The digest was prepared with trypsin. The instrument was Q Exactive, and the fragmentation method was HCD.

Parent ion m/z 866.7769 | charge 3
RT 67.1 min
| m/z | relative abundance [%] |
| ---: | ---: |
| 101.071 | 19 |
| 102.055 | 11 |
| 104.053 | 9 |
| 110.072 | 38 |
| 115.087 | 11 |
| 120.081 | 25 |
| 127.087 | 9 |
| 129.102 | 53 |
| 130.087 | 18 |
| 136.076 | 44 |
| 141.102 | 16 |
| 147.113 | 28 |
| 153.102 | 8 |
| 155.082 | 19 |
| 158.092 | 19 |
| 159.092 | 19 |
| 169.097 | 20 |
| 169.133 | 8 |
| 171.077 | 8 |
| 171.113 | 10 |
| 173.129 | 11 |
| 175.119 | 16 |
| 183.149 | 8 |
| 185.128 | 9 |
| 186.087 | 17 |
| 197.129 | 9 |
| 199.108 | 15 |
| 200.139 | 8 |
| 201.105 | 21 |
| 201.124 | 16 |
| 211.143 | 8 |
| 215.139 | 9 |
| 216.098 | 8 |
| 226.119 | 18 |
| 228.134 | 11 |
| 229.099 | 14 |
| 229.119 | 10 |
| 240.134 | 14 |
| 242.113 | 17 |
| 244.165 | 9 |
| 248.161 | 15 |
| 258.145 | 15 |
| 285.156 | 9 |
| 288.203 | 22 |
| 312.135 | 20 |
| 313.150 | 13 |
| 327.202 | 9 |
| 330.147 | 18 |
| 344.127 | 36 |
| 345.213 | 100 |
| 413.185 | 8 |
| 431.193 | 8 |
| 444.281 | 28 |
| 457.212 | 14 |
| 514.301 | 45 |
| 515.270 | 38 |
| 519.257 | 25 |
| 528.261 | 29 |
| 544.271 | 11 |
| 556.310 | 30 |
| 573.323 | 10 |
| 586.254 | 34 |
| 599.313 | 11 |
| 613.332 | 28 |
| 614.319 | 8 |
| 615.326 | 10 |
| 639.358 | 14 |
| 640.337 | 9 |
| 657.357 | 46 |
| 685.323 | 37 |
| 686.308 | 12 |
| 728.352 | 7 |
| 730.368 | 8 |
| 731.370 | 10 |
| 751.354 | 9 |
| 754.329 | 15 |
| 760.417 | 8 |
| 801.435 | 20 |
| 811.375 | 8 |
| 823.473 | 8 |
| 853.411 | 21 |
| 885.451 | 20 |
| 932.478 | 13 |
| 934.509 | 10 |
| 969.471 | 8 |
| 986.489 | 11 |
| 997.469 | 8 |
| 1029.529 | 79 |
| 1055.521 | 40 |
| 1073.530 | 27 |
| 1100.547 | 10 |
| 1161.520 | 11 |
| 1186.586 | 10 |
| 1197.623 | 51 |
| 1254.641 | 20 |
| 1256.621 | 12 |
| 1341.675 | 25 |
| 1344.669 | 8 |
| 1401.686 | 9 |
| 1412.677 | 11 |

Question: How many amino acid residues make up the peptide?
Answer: 25 amino acid residues.

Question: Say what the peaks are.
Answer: {"101.07": "Imm-Q", "102.06": "Imm-E", "104.05": "Imm-M", "127.09": "internal GP-CO", "129.10": "y1-H2O", "130.09": "y1-NH3", "141.10": "internal PA-CO", "147.11": "y1", "155.08": "internal GP", "158.09": "internal QG-CO", "169.10": "internal PA", "169.13": "internal VP-CO", "171.11": "internal GI", "173.13": "internal SL-CO", "185.13": "internal LA", "186.09": "internal QG", "197.13": "internal VP", "199.11": "internal TP", "201.11": "internal PM-CO", "201.12": "internal SL", "215.14": "internal IT", "216.10": "internal ASG", "226.12": "internal GPA", "229.10": "internal PM", "229.12": "internal DL", "240.13": "b2-H2O", "242.11": "internal SGP", "248.16": "y2", "258.15": "b2", "312.14": "internal TPM-H2O", "313.15": "internal ASGP", "327.20": "y3-H2O", "330.15": "internal TPM", "344.13": "internal PMD", "345.21": "y3", "431.19": "internal TPMT", "444.28": "y4", "457.21": "internal PMDL", "515.27": "y9++", "528.26": "b10-H2O++", "556.31": "b5", "573.32": "y5", "586.25": "internal PMDLE", "599.31": "y11++", "640.34": "b6-NH3", "657.36": "b6", "685.32": "internal PMDLEV", "801.44": "y7", "885.45": "b8", "932.48": "y8", "969.47": "b9-NH3", "986.49": "b9", "1029.53": "y9", "1055.52": "b10-H2O", "1073.53": "b10", "1197.62": "y11", "1254.64": "y12", "1341.68": "y13"}

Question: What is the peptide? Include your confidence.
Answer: KEQGITPMTSLASGPAPMDLEVPTK
How sure: 99%

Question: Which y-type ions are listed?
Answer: y1, y2, y3, y4, y5, y7, y8, y9, y11, y12 and y13.